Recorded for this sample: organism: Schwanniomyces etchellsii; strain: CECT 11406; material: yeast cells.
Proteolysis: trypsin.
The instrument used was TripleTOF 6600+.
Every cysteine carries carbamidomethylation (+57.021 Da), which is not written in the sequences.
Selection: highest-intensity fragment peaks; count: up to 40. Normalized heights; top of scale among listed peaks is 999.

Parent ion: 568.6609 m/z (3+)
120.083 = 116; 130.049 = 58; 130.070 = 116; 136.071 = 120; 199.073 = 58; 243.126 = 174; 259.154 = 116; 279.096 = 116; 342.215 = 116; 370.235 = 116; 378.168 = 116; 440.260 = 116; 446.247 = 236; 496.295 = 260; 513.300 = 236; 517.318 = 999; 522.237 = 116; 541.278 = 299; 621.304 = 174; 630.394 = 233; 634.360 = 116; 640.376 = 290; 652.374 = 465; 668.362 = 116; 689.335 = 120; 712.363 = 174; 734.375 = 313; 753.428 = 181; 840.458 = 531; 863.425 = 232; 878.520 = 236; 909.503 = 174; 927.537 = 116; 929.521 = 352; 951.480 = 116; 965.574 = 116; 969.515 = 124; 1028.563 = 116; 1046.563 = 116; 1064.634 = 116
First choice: PTTAGLVVSTFLGLTAR (0.90)
Calculated mass: 1702.9618 Da
Error: -0.5 ppm
Cleavages seen: 6 of 16
Fragment assignments: y5 (517.318), b7 (640.376), y8 (878.520), y6 (630.394), y15^2+ (753.428), b10-H2O (909.503), imm(F) (120.083), y5^2+ (259.154), b10 (927.537), y10 (1064.634)